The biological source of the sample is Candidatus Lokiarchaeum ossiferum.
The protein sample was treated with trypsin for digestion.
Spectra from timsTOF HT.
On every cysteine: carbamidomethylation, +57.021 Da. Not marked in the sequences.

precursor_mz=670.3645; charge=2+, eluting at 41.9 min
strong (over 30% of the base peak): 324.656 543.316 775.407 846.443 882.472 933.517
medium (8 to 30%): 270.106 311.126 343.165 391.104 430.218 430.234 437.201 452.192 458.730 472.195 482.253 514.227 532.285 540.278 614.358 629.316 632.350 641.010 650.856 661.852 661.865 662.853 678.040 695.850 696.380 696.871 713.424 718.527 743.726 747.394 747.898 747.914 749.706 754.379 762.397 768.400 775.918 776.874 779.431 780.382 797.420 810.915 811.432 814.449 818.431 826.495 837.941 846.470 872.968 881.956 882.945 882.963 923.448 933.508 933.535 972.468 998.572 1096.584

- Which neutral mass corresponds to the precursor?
  1338.714 Da, i.e. (m/z − 1.00728) × 2.

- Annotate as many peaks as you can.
  430.234 y4; 543.316 y5 +I; 614.358 y6 +A; 713.424 y7 +V; 826.495 y8 +L; 343.165 b3 +DLN; 514.227 b5 +GN; 797.420 b8 +LVA; 780.382 b8-NH3; 661.852 precursor-NH3^2

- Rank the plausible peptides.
  DLNGNLVAIGPEK
ID confidence: 0.99
Other candidates: n/a

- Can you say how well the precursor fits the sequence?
  Calculated m/z 670.3644 implies an error of +0.1 ppm.

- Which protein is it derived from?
  Uncharacterized protein (NEF87_002734, A0ABY6HSG6), residues 96 to 108.